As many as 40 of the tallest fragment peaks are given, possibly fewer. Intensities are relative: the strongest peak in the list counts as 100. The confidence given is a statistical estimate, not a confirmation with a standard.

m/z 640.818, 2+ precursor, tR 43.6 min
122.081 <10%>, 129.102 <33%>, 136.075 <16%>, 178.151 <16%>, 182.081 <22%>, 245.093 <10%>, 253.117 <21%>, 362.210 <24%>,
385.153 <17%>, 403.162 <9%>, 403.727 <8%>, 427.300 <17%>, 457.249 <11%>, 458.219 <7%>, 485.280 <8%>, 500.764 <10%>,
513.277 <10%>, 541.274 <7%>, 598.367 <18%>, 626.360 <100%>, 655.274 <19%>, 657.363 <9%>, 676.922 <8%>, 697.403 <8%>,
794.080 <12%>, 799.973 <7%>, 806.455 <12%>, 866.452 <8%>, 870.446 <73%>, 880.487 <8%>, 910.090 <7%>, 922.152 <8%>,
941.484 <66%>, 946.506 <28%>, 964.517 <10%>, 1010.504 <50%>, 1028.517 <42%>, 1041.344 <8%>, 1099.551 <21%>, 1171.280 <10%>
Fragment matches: 182.081 = y1, 253.117 = y2, 655.274 = y6, 513.277 = b4, 626.360 = b5, 362.210 = b6^2, 870.446 = b7, 941.484 = b8, 1028.517 = b9, 1099.551 = b10, 964.517 = b9-CH4SO, 1010.504 = b9-H2O, 541.274 = b10-H2O^2, 485.280 = a4, 598.367 = a5, 245.093 = internal PM(+15.99), 403.162 = internal PM(+15.99)AS, 136.075 = imm Y
ID: VQRELPM(+15.99)ASAY 0.99
PTMs: oxidation on M7
Elemental formula: C55H89N15O18S
Bonds covered: 7 of 10
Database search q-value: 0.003
Observed mass: 1279.621 Da

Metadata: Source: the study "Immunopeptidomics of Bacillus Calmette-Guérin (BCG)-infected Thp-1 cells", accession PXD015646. The analysis was done without digesting the sample with a protease. The instrument was Orbitrap Fusion Lumos.